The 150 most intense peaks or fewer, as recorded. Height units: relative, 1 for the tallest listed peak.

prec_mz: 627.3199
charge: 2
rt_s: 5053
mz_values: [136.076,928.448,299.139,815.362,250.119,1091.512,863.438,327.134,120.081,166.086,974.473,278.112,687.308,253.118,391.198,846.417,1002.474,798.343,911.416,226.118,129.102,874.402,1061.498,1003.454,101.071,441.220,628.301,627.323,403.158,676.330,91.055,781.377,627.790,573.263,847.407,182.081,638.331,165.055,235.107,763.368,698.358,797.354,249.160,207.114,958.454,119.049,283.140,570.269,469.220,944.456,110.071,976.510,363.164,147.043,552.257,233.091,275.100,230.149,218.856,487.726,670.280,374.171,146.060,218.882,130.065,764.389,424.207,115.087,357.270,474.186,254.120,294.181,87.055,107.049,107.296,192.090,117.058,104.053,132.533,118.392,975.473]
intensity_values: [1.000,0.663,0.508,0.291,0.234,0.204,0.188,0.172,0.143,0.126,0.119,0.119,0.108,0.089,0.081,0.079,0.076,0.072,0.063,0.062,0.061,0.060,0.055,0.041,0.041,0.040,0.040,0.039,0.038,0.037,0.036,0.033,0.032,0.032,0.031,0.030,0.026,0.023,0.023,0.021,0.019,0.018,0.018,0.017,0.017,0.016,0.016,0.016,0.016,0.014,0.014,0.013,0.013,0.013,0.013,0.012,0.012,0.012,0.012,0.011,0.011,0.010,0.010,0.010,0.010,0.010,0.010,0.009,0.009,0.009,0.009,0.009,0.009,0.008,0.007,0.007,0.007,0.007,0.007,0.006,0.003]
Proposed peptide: NYIPQGWTKF - 90%
Mods: none
Molecular formula: C61H84N14O15
Backbone bonds with an ion: 5 of 9
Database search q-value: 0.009
Measured neutral mass: 1252.625 Da
Order not shown by the fragments: N1-Y2, P4-Q5, G6-T8
Fragment assignments: 136.08 immonium Y, 250.12 a2, 863.44 y7, 120.08 immonium F, 166.09 y1, 278.11 b2, 391.20 b3, 846.42 y7-NH3, 101.07 immonium Q, 638.33 y5, 698.36 internal-PQGWTK, 283.14 internal-PQG, 570.27 internal-PQGWT, 469.22 internal-PQGW, 976.51 y8, 374.17 b3-NH3, 294.18 y2, 87.06 a1

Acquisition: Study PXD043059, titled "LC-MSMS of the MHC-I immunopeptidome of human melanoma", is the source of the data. organism=Homo sapiens. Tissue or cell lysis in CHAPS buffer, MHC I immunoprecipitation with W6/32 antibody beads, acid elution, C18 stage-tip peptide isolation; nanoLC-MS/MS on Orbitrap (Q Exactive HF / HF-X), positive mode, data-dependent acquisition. Sample details: extract: MHC class I immunoprecipitated peptides. Digestion protocol: none (no protease).